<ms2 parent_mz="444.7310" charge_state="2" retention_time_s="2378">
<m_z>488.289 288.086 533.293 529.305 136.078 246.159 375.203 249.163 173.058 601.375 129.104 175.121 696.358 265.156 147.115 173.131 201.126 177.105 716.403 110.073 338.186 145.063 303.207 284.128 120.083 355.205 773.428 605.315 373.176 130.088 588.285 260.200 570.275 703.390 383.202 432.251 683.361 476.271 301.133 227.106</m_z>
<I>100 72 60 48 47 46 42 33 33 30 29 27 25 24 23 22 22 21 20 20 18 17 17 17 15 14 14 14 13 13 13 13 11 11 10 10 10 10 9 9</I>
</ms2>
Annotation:
- y1 +R, 175.121
- y2 +A, 246.159
- y3 +E, 375.203
- y4 +L, 488.289
- y5 +I, 601.375
- y6 +D, 716.403
- y7 +G, 773.428
- b2 +N[Deamidated]G, 173.058
- b3 +D, 288.086
- a2, 145.063
Putative IDs:
1. N[Deamidated]GDILEAR (confident)
Calculated monoisotopic mass: 887.4349 Da
Bonds covered: 7 of 7
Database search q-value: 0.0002
From protein: Class Ib ribonucleoside-diphosphate reductase assembly flavoprotein NrdI (C122C_0211, A0A9Q3SXQ7)
Residues: 29-36
Measured neutral mass: 887.447 Da
Stretches of unproven order: none

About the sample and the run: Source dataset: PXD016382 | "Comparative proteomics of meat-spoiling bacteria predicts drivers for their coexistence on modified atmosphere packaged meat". Sample conditions: material: bacterial cells; medium: meat simulation medium; time: exponential growth phase. The protease here was trypsin. Acquisition details: instrument Q Exactive HF-X, fragmentation HCD.